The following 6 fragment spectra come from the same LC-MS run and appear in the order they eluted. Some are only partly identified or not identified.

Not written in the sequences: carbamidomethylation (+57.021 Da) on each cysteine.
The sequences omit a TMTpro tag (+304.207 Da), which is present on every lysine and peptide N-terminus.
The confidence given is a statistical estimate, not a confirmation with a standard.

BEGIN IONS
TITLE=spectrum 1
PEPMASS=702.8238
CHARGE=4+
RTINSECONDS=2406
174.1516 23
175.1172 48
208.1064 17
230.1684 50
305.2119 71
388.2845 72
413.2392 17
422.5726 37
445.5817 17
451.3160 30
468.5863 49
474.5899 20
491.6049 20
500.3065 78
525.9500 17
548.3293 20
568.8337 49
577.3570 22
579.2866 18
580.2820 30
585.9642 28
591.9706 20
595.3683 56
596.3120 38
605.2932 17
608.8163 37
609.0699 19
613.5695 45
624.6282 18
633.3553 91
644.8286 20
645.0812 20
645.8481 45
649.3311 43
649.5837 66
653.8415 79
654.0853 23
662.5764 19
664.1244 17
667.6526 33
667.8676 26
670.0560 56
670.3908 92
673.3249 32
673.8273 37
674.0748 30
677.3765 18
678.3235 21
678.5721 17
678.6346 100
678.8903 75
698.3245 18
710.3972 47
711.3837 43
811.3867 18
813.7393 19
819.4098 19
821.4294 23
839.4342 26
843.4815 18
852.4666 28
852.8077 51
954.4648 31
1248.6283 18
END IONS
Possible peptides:
* KFDHES[+79.9663]S[+79.9663]PGTDEDKSG - 0.40
* KFDHES[+79.9663]SPGT[+79.9663]DEDKSG - 0.35
* KFDHESS[+79.9663]PGT[+79.9663]DEDKSG - 0.20
Assignments, assuming the first:
595.37,y3
710.40,y4
839.43,y5
954.46,y6
605.29,y9^2
500.31,b3^2
568.83,b4^2
633.36,b5^2
422.57,b5^3
577.36,y3-18
821.43,y5-18
667.87,b6-98^2
678.32,prec-98^4
698.32,prec-18^4
677.38,internal-EDK
305.21,cleaved tag
678.57,prec-98^4 isotope

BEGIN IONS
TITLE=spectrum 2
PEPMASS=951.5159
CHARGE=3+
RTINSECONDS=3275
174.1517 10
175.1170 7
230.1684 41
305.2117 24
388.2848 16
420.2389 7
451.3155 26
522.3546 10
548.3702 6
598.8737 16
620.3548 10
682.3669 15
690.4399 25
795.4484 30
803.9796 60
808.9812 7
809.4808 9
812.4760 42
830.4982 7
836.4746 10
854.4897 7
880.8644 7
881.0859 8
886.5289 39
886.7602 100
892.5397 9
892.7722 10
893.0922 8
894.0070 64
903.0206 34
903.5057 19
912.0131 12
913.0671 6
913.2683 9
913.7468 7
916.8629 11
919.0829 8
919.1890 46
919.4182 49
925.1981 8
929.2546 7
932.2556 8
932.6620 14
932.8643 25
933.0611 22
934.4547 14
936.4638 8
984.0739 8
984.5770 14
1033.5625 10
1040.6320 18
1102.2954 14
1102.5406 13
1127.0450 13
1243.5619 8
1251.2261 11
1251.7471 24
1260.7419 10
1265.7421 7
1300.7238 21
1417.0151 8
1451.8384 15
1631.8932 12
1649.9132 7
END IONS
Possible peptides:
* SKFS[+79.9663]PQKEAS[+79.9663]PAAK - 0.75
* S[+79.9663]KFSPQKEAS[+79.9663]PAAK - 0.15
Assignments, assuming the first:
451.32,y1
522.35,y2
690.44,y4
682.37,b6^2
830.50,y6-98
808.98,y10-98^2
1040.63,b4-98
1265.74,b6-98
305.21,cleaved tag
809.48,y10-98^2 isotope

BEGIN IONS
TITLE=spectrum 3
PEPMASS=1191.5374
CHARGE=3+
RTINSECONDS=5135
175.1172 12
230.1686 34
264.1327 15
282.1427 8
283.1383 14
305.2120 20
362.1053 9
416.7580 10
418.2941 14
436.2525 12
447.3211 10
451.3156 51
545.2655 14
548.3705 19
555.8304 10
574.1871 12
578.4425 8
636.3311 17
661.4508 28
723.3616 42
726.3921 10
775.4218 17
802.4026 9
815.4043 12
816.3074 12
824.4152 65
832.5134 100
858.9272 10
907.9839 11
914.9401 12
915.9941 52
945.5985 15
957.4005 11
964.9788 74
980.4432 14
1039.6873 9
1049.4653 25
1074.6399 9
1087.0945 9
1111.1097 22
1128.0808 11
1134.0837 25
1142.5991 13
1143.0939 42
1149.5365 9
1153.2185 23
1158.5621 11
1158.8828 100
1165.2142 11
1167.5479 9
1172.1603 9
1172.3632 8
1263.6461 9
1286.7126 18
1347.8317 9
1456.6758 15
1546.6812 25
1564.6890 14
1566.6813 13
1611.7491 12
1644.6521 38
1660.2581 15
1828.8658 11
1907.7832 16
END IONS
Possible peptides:
* MAESPCS[+79.9663]PSGQQPPSPPS[+79.9663]PDELPANVK - 0.80
* MAESPCSPS[+79.9663]GQQPPSPPS[+79.9663]PDELPANVK - 0.05
Assignments, assuming the first:
451.32,y1
832.51,y5
416.76,y5^2
945.60,y6
1074.64,y7
1286.71,y9
824.42,y12^2
964.98,y15^2
436.25,b1
636.33,b3
723.36,b4
980.44,b6
1644.65,b12
775.42,y12-98^2
815.40,y12-18^2
858.93,y13-18^2
915.99,y15-98^2
802.40,b5-18
1049.47,b7-98
1546.68,b12-98
1907.78,b15-18
1158.88,prec-98^3
264.13,internal-PPS-18
282.14,internal-PPS
283.14,internal-PAN
362.11,internal-PPS[+79.9663]
574.19,internal-PPS[+79.9663]PD
305.21,cleaved tag

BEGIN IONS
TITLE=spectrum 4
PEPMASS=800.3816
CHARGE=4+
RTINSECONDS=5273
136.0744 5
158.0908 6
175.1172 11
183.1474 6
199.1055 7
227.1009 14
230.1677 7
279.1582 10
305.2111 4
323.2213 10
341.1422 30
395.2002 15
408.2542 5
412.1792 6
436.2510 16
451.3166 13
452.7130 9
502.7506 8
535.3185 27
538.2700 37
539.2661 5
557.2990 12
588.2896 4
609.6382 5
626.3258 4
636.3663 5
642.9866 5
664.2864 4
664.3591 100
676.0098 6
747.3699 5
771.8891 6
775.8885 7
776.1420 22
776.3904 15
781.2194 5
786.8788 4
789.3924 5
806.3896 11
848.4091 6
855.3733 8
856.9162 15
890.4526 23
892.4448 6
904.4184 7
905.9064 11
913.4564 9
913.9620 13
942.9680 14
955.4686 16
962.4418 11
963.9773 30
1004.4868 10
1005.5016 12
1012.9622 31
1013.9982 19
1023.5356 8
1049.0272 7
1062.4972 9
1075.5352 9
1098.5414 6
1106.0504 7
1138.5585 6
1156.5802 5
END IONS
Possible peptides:
* MVEPENAVTITPLRPEDDYS[+79.9663]PRER - 0.99
Share of listed intensity explained: 70%
Assignments:
175.12,y1
279.16,y4^2
855.37,y13^2
905.91,y14^2
962.44,y15^2
1012.96,y16^2
1062.50,y17^2
436.25,b1
535.32,b2
664.36,b3
890.45,b5
1004.49,b6
1075.54,b7
1156.58,b18^2
158.09,y1-17
626.33,y5-98
789.39,y6-98
395.20,y6-98^2
904.42,y7-98
452.71,y7-98^2
806.39,y13-98^2
856.92,y14-98^2
913.46,y15-98^2
963.98,y16-98^2
1049.03,y18-98^2
1106.05,y19-98^2
408.25,a1
636.37,a3
775.89,prec-98^4
199.11,internal-TP
227.10,internal-EP
341.14,internal-PEN
412.18,internal-PENA
136.07,imm(Y)
305.21,cleaved tag
776.14,prec-98^4 isotope
776.39,prec-98^4 2nd isotope
913.96,y15-98^2 isotope

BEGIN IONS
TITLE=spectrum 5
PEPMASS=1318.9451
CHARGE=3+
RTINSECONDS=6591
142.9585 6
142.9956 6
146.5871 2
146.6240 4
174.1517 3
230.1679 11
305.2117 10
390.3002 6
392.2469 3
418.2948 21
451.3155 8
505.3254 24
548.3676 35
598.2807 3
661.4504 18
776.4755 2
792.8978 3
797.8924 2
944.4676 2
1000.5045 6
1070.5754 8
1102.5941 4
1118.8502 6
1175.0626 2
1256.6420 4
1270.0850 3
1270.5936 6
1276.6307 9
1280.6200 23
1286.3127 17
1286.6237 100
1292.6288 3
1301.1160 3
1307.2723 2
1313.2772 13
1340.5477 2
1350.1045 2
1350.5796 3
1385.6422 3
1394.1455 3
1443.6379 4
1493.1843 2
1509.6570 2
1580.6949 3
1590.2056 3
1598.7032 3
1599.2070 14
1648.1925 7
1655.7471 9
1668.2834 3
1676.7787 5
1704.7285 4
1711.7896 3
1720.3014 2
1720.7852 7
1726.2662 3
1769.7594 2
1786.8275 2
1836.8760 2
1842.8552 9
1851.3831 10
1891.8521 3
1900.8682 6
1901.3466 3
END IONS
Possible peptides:
* LSPPSSSAAS[+79.9663]SYSFSDLNSTRGDADMYDLPK - 0.30
* LSPPSSSAASS[+79.9663]YSFSDLNSTRGDADMYDLPK - 0.30
* LSPPSSSAASSYS[+79.9663]FSDLNSTRGDADMYDLPK - 0.20
Assignments, assuming the first:
451.32,y1
548.37,y2
661.45,y3
776.48,y4
1070.58,y6
1256.64,y8
792.90,y11^2
1000.50,y15^2
1175.06,y18^2
418.29,b1
505.33,b2
1102.59,b9
1350.10,b23^2
1676.78,y29-98^2
1301.12,b23-98^2
1394.15,b25-98^2
1598.70,b28-98^2
390.30,a1
1313.28,prec-17^3
305.21,cleaved tag

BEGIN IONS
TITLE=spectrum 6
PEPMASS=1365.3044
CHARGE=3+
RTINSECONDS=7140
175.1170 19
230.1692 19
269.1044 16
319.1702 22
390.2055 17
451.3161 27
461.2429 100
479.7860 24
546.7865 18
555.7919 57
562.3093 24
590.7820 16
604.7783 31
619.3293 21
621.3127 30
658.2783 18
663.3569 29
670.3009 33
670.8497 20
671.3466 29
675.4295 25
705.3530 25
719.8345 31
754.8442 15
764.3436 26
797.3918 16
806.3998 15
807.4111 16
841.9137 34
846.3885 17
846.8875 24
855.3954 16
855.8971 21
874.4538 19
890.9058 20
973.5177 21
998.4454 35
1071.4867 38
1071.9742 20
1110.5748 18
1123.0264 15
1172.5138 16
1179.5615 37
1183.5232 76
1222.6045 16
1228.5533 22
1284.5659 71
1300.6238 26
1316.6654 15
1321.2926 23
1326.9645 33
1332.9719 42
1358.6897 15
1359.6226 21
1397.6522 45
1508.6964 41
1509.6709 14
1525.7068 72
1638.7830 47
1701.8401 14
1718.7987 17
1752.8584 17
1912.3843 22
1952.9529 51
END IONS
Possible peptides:
* S[+79.9663]TSTPNVHMVSTTAPMDSNLIQLTGQSFSTDAAGSR - 0.55
* STST[+79.9663]PNVHMVSTTAPMDSNLIQLTGQSFSTDAAGSR - 0.25
* STS[+79.9663]TPNVHMVSTTAPMDSNLIQLTGQSFSTDAAGSR - 0.15
* ST[+79.9663]STPNVHMVSTTAPMDSNLIQLTGQSFSTDAAGSR - 0.05
Assignments, assuming the first:
175.12,y1
319.17,y3
390.21,y4
461.24,y5
764.34,y8
998.45,y10
1183.52,y12
1284.57,y13
1397.65,y14
1638.78,y16
1952.95,y19
1071.49,b7
604.78,b8^2
670.30,b9^2
719.83,b10^2
1525.71,b11
1228.55,b20^2
1508.70,y15-17
562.31,b3-98
663.36,b4-98
874.45,b6-98
973.52,b7-98
1110.57,b8-98
555.79,b8-98^2
621.31,b9-98^2
670.85,b10-98^2
754.84,b11-17^2
855.40,b13-18^2
890.91,b14-18^2
1123.03,b19-98^2
1179.56,b20-98^2
1359.62,prec-17^3
269.10,internal-HM
658.28,internal-PMDSNL
671.35,b10-98^2 isotope
855.90,b13-18^2 isotope

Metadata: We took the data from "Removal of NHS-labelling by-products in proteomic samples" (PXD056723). Species listed for the study: Homo sapiens and Bos taurus. Proteins were digested with trypsin. For these measurements the instrument was Orbitrap Ascend and fragmentation was done by HCD.